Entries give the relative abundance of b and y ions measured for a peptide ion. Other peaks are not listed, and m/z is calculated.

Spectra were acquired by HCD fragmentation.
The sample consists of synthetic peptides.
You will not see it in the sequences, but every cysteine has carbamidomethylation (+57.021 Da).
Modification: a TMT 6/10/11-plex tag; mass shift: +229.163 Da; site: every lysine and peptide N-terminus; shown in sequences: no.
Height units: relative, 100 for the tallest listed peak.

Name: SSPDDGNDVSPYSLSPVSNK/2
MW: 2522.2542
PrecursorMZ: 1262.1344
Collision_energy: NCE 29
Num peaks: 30
317.202 11 b1+
376.276 23 y1+
404.234 24 b2+
490.319 15 y2+
501.287 1 b3+
577.351 36 y3+
616.314 37 b4+
676.419 2 y4+
731.341 100 b5+
773.472 66 y5+
788.362 3 b6+
860.504 44 y6+
902.405 7 b7+
973.588 12 y7+
1017.432 56 b8+
1060.620 21 y8+
1104.037 2 y19++
1116.501 32 b9+
1203.533 40 b10+
1223.683 3 y9+
1320.736 46 y10+
1407.768 29 y11+
1463.649 12 b12+
1506.837 24 y12+
1550.681 6 b13+
1621.864 3 y13+
1663.765 11 b14+
1750.797 12 b15+
1792.928 24 y15+
1907.955 7 y16+

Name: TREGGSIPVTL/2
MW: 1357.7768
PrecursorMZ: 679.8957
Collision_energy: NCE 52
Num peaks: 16
132.102 60 y1+
233.150 67 y2+
331.218 48 b1+
332.218 9 y3+
365.706 34 b5++
409.222 100 b6++
465.764 8 b7++
487.319 31 b2+
514.290 8 b8++
514.790 4 y10++
616.362 9 b3+
673.383 14 b4+
730.405 34 b5+
817.437 81 b6+
930.521 9 b7+
1028.573 3 y10+

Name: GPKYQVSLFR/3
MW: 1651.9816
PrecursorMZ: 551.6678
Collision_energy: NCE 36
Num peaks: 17
175.119 38 y1+
287.192 9 b1+
322.187 3 y2+
371.255 10 b3++
435.271 2 y3+
452.786 11 b4++
516.816 29 b5++
522.303 8 y4+
566.350 22 b6++
609.866 53 b7++
621.372 7 y5+
635.379 1 y8++
666.408 26 b8++
683.906 16 y9++
739.942 19 b9++
749.430 100 y6+
912.494 5 y7+

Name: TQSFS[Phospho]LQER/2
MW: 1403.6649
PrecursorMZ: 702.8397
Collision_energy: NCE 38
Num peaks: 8
175.119 100 y1+
304.162 17 y2+
331.218 43 b1+
432.220 9 y3+
459.276 28 b2+
545.304 28 y4+
546.308 43 b3+
693.377 18 b4+

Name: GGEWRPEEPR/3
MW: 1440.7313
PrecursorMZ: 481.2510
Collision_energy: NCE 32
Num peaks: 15
175.119 11 y1+
272.172 100 y2+
314.158 7 y5++
344.213 3 b2+
401.214 4 y3+
408.222 20 b5++
456.748 1 b6++
473.256 51 b3+
485.249 57 y7++
521.269 23 b7++
530.257 3 y4+
585.791 100 b8++
627.310 31 y5+
634.317 5 b9++
659.335 5 b4+

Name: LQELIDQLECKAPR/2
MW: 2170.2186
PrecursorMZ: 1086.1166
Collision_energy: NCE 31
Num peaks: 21
175.119 7 y1+
272.172 18 y2+
343.254 28 b1+
471.313 24 b2+
600.355 37 b3+
615.845 29 y8++
713.440 45 b4+
826.524 59 b5+
860.497 25 y5+
915.016 17 b11++
941.551 100 b6+
999.061 10 b13++
1069.609 12 b7+
1182.693 8 b8+
1230.683 87 y8+
1311.736 19 b9+
1345.710 28 y9+
1458.794 18 y10+
1571.878 11 y11+
1700.920 11 y12+
1829.024 9 b11+

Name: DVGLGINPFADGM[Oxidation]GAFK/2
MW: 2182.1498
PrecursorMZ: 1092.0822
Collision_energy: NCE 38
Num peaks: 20
345.197 100 b1+
376.276 62 y1+
444.266 39 b2+
501.287 60 b3+
523.344 34 y2+
594.381 12 y3+
614.371 40 b4+
651.403 27 y4+
671.393 79 b5+
784.477 31 b6+
855.460 8 y6+
898.520 48 b7+
970.487 2 y7+
995.572 3 b8+
1041.524 2 y8+
1142.641 5 b9+
1213.678 3 b10+
1285.645 3 y10+
1328.705 7 b11+
1385.726 1 b12+

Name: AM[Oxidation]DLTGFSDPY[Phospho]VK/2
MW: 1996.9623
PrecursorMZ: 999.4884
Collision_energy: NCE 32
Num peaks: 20
301.207 7 b1+
376.276 27 y1+
448.243 3 b2+
475.344 6 y2+
563.270 16 b3+
676.354 6 b4+
718.374 1 y3+
777.401 6 b5+
815.427 100 y4+
834.423 3 b6+
930.453 5 y5+
981.491 6 b7+
1017.486 5 y6+
1068.523 3 b8+
1164.554 2 y7+
1183.550 31 b9+
1221.575 5 y8+
1322.623 3 y9+
1435.707 4 y10+
1622.701 1 b12+

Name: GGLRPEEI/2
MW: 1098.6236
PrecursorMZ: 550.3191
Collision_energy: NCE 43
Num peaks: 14
132.102 26 y1+
261.145 7 y2+
287.192 21 b1+
307.203 56 b4++
344.213 77 b2+
355.729 7 b5++
390.187 2 y3+
420.250 35 b6++
457.297 100 b3+
484.772 12 b7++
487.240 35 y4+
613.398 5 b4+
643.341 7 y5+
756.425 2 y6+

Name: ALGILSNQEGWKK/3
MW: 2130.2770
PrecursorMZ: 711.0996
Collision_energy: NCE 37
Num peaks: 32
301.207 91 b1+
367.270 11 y2++
376.276 59 y1+
414.291 60 b2+
460.310 18 y3++
471.313 70 b3+
488.821 91 y4++
553.342 22 y5++
584.397 100 b4+
617.371 17 y6++
674.393 19 y7++
697.481 67 b5+
717.909 49 y8++
733.534 29 y2+
774.451 52 y9++
784.513 28 b6+
830.993 15 y10++
859.504 68 y11++
878.512 20 b12++
898.556 22 b7+
916.046 49 y12++
919.613 13 y3+
976.634 50 y4+
1026.615 17 b8+
1105.677 23 y5+
1155.657 23 b9+
1212.679 14 b10+
1233.736 8 y6+
1347.779 10 y7+
1398.758 5 b11+
1434.811 17 y8+
1547.895 13 y9+